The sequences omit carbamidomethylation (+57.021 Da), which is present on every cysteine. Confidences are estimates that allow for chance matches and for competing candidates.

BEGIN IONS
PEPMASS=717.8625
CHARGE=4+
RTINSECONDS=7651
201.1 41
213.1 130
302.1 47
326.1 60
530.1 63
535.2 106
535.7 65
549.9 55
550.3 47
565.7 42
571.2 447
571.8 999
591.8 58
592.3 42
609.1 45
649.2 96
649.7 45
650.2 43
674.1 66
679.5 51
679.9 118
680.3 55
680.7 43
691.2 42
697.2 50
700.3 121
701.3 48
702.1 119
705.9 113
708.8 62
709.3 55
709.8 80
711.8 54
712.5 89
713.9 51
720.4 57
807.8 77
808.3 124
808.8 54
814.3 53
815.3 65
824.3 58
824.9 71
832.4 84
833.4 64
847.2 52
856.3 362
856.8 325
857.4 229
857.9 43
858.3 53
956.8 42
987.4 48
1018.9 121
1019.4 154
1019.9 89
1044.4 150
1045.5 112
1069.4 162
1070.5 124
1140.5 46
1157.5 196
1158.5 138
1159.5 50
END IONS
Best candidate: EKLSNFLPDLPGM(+15.99)IDLPGSHDNSSLR
Confidence in the match: strong, 90%
Chemical formula: C124H198N34O42S | Calculated mass: 2867.4124 Da | Precursor error: +3.0 ppm | Matched intensity: 39% | Precursor neutral mass: 2867.421 Da | Residues whose order the peaks leave open: E1-L7, P8-D9, G12-M13, P17-H20, D21-R26
Matched peaks:
y10(2+) 535.2
y16(3+) 571.2
y11(2+) 591.8
y12(2+) 649.2
y19(3+) 679.9
y6 691.2
y13(2+) 705.9
y15(2+) 808.3
b7-H2O 814.3
b7 832.4
y16(2+) 856.3
y19(2+) 1019.4
b9 1044.4
b9 isotope 1045.5
y10 1069.4
y10 isotope 1070.5
b10 1157.5
b10 isotope 1158.5

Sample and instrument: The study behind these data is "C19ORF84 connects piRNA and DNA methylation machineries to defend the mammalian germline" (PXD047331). The material is from Mus musculus. Proteins were proteolysed with trypsin. For these measurements the instrument was Orbitrap Fusion Lumos and fragmentation was done by HCD. Fragment tolerance: 0.5 m/z.